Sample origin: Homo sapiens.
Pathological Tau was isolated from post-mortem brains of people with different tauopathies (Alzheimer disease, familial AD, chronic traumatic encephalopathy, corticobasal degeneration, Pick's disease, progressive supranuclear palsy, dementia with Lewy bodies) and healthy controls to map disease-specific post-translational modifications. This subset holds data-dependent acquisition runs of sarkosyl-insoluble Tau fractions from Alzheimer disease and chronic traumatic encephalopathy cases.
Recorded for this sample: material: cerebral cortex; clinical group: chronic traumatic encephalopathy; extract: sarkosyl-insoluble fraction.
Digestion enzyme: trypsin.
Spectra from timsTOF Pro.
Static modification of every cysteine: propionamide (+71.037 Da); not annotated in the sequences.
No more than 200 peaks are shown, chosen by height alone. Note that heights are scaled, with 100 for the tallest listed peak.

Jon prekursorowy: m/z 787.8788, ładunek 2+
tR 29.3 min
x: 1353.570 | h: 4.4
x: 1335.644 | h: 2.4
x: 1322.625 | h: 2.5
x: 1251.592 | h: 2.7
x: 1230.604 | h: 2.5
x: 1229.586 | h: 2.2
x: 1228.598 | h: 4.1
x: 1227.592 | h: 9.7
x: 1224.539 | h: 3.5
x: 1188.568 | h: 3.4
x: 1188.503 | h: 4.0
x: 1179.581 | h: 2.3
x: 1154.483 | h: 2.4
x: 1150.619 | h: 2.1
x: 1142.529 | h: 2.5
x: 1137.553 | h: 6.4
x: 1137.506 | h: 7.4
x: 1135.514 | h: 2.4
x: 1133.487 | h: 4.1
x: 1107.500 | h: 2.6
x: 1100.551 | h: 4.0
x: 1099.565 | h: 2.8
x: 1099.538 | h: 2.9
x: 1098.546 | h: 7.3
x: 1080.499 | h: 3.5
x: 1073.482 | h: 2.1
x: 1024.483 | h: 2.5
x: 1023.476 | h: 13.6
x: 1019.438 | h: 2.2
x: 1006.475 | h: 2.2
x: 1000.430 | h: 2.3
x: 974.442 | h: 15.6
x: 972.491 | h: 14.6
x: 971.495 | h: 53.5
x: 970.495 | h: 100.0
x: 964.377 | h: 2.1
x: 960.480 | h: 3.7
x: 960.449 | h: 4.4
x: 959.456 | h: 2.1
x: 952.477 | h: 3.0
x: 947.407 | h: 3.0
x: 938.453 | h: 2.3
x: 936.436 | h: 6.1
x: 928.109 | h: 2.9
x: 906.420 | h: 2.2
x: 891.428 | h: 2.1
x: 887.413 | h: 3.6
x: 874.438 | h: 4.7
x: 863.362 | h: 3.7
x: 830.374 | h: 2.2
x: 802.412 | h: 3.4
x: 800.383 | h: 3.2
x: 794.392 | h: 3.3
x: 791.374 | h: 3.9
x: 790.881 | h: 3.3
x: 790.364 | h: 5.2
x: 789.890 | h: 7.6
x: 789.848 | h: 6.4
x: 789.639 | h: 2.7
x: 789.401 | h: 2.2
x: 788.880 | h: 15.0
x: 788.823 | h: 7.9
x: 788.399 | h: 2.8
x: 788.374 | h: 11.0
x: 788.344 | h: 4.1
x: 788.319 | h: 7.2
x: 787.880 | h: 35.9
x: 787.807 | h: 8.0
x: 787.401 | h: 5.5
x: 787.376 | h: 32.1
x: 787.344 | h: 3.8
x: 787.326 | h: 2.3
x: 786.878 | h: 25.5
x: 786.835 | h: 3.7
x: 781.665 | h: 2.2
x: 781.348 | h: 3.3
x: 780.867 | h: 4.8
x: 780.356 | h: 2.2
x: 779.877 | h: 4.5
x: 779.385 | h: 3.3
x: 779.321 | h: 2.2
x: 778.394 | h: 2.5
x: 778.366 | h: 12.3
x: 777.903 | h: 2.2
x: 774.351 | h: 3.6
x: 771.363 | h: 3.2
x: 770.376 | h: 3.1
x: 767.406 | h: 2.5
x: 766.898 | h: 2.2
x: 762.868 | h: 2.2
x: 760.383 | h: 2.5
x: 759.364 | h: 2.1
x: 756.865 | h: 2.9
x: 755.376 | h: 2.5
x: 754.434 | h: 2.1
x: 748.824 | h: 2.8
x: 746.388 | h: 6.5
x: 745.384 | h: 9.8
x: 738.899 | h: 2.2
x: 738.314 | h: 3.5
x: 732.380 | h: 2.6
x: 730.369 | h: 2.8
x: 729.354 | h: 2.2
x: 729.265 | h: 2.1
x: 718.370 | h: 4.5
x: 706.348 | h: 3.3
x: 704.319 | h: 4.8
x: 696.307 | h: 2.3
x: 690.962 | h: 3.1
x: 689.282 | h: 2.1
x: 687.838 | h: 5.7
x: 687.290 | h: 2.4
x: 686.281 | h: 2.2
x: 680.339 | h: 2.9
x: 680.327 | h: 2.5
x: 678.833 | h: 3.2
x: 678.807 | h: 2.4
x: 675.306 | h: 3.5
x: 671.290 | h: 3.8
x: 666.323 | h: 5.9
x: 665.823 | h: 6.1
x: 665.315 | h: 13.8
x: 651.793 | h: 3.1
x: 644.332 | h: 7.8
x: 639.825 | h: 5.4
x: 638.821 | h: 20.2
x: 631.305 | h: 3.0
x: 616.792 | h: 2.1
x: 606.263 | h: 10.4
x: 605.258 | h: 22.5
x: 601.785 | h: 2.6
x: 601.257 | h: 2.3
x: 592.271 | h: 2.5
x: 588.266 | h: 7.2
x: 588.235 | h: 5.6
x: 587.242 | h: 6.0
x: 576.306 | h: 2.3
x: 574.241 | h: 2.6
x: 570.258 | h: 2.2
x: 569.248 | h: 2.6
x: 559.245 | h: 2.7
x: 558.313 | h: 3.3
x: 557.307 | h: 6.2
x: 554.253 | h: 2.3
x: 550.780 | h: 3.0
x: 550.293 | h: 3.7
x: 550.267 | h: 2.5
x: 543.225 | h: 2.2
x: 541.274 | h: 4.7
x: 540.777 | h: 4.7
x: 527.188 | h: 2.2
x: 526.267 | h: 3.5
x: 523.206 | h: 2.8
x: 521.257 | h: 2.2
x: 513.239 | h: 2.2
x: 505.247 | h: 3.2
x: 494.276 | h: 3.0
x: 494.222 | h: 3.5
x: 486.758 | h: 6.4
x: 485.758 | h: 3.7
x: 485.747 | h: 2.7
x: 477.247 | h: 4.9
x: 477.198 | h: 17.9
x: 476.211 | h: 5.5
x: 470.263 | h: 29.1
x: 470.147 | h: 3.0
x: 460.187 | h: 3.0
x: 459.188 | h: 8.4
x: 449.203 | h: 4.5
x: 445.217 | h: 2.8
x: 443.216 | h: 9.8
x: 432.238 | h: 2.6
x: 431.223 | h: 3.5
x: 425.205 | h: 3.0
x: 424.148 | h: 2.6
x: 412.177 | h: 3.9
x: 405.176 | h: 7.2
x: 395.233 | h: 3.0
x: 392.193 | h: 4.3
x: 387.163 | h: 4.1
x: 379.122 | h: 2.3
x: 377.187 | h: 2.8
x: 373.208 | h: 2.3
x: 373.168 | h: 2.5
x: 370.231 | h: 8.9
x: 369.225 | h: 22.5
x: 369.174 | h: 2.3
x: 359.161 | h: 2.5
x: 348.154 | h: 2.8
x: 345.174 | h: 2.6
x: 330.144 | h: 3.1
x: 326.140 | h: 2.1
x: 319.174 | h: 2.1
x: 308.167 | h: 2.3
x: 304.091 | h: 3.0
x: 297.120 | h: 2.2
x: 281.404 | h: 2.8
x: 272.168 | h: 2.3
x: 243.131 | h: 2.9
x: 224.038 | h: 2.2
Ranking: {"EAFEQPQTSSTPPR": "99%"}
Molecular formula: C67H103N19O25; Monoisotopic mass: 1573.7372 Da; Mass error: +3.7 ppm; Bonds covered: 10 of 13; From protein: Dual specificity mitogen-activated protein kinase kinase 6 (MAP2K6, P52564); Residues: 18-31; Species: Homo sapiens; Precursor neutral mass: 1573.743 Da; Order not shown by the fragments: E1-A2, P6-Q7, P13-R14
Ions assigned: y9+ at 970.495, y9+ iso1 at 971.495, parent++ at 787.880, y4+ at 470.263, b5+ at 605.258, y3+ at 369.225, b4+ at 477.198, y9+ iso2 at 972.491, b5+ iso1 at 606.263, y7+ at 745.384, y11+ at 1227.592, y3+ iso1 at 370.231, b4-H2O+ at 459.188, y6+ at 644.332, y10+ at 1098.546, int. FEQ at 405.176, y7+ iso1 at 746.388, y5+ at 557.307, b5-H2O+ at 587.242, y12++ at 687.838, b5-NH3+ at 588.235, int. AFEQ at 476.211, y9-NH3++ at 477.247, y10-H2O++ at 540.777, y10-H2O++ iso1 at 541.274, a4+ at 449.203, int. FEQ-H2O at 387.163, y11+ iso1 at 1228.598, b11-H2O+ at 1188.503, y5+ iso1 at 558.313, y12-H2O++ at 678.833, b3-H2O+ at 330.144, b4-H2O+ iso1 at 460.187, y9-H2O+ at 952.477, b3+ at 348.154, y9++ at 485.747, y2+ at 272.168, b9-H2O+ at 1000.430, b7+ at 830.374